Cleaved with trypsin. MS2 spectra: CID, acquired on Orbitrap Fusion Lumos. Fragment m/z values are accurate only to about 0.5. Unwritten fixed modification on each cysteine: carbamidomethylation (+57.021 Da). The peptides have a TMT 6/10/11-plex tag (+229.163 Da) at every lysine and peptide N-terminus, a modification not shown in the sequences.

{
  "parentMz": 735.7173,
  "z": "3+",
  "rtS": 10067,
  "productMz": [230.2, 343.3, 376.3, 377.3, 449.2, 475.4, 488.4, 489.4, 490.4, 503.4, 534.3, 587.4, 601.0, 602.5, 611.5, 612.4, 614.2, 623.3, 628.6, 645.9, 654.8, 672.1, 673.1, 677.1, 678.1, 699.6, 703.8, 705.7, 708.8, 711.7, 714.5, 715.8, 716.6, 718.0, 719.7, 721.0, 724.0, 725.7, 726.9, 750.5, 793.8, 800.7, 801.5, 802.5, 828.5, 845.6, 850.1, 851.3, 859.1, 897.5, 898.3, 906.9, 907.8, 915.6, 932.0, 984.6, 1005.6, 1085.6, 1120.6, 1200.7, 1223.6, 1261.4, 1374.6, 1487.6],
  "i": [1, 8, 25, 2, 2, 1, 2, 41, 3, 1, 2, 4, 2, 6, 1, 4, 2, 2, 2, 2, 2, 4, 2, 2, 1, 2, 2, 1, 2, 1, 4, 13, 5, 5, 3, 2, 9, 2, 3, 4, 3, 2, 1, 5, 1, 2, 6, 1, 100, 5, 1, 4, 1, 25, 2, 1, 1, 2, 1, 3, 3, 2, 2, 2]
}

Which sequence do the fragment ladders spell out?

Precursor (3+) at m/z 735.7173: neutral mass 2204.130 Da.

y series | from C-terminus | start H2O + H+ (19.018):
y1 376.3: +357.3 = K(+229.16)
y2 489.4: +113.1 = L/I
y3 602.5: +113.1 = L/I
y5 845.6: +243.1 = a gap (could be D + Q, or E + N, or G + W, or R + S, in either order)
y7 1120.6: +275.0 = a gap (could be C(+57.02) + D, or F + Q, or M(+15.99) + Q, in either order)
Last y ion to MH+: 1084.5 = a gap (residues unknown)

b ladder from the N-terminus, baseline proton = 1.007:
b1 343.3: +342.3 = L/I with the terminal +229.16
b3 587.4: +244.1 = a gap (could be D + E, or F + P, or L/I + M, or M(+15.99) + P, in either order)
b4 750.5: +163.1 = Y
b5 897.5: +147.0 = a mass that would fit F, or M(+15.99)
b6 984.6: +87.1 = S
b7 1085.6: +101.0 = T
b8 1200.7: +115.1 = D

From b 1200.7, y 845.6 and the neutral mass: 159.8 = C(+57.02)

These steps get as far as L[244.1]Y[147.0]STDC[243.1]LLK, leaving the gaps open. Any L could be I.

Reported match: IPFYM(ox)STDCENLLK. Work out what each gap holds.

244.1 = PF (calculated 244.121)
147.0 = M(ox) (calculated 147.035)
243.1 = EN (calculated 243.086)
Its calculated mass is 2204.126 Da, and the precursor gives 2204.130.

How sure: very strong
Fragment matches: b1 (343.3), y1 (376.3), y1+i (377.3), y2 (489.4), y2+i (490.4), b3 (587.4), b8^2 (601.0), y3 (602.5), y9-H2O^2 (645.9), b9-H2O^2 (672.1), b4 (750.5), b11^2 (802.5), y5 (845.6), b12-H2O^2 (850.1), b12^2 (859.1), b5 (897.5), b5+i (898.3), b13^2 (915.6), y13^2 (932.0), b6 (984.6), b7 (1085.6), y7 (1120.6), b8 (1200.7)